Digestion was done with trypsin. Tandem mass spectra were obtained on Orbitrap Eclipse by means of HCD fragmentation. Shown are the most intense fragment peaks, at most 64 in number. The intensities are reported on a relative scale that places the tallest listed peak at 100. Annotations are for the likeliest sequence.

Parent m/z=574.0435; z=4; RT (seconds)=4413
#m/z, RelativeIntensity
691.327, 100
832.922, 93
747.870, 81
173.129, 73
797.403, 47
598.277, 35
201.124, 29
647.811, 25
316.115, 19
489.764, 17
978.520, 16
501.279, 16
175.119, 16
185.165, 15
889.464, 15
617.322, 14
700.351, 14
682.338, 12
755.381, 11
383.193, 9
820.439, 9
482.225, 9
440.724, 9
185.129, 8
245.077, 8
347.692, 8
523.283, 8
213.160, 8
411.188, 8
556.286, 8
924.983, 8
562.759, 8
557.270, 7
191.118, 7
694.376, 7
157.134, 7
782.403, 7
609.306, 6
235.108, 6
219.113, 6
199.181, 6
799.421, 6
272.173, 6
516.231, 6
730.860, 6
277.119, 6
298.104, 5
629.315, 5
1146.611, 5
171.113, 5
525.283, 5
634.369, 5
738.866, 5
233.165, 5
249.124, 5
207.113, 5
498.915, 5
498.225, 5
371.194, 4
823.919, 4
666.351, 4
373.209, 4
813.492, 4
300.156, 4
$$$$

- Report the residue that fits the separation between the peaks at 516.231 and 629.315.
  The distance between the peaks is 113.084, which fits the residue mass of leucine or isoleucine (L/I), 113.084.

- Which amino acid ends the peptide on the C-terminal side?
  R, arginine.

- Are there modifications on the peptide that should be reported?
  No modifications to list.

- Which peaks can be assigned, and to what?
  175.119 (y1) | 694.376 (y5) | 347.692 (y5^2+) | 440.724 (y7^2+) | 562.759 (y9^2+) | 598.277 (y10^2+) | 647.811 (y11^2+) | 691.327 (y12^2+) | 747.870 (y13^2+) | 498.915 (y13^3+) | 797.403 (y14^2+) | 832.922 (y15^2+) | 889.464 (y16^2+) | 924.983 (y17^2+) | 201.124 (b2) | 516.231 (b5) | 629.315 (b6) | 700.351 (b7) | 799.421 (b8) | 738.866 (y13-18^2+) | 823.919 (y15-18^2+) | 498.225 (b5-18) | 682.338 (b7-18) | 173.129 (a2) | 157.134 (AI-28 internal) | 171.113 (AV internal) | 185.129 (AI internal) | 185.165 (VL-28 internal) | 213.160 (VL internal) | 245.077 (ED internal) | 298.104 (EDA-18 internal) | 300.156 (DAI internal) | 316.115 (EDA internal) | 371.194 (DAIA internal)

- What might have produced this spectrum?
  TVEDAIAVLSVAEDADRHPER (confidence 0.99)

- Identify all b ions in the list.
  b2, b5, b6, b7 and b8.

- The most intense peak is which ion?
  m/z 691.327 = y12^2+; the last 12 residues (SVAEDADRHPER), charge 2+.

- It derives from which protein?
  Coiled-coil domain containing 124 (Ccdc124, G3H4B6), residues 141 to 161.

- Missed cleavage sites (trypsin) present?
  The chain stayed uncut after R17, which makes 1.